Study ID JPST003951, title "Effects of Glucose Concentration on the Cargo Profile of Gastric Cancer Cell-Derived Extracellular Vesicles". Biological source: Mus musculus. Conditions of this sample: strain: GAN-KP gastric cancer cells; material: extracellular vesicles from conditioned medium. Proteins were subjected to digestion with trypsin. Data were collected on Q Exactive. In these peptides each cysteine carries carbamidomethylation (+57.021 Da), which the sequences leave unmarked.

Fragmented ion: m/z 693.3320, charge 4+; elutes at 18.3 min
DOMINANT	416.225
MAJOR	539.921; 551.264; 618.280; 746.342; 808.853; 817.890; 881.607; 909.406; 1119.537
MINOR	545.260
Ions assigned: 416.225 (y4); 746.342 (y7); 1119.537 (y10); 909.406 (y8); 618.280 (y6); 551.264 (b14(3+)); 817.890 (b14-NH3(2+))
Rank 1: QGYRPPTHQFSHSQPLYQSDSGPR
How sure: 0.60
Lower-ranked matches: none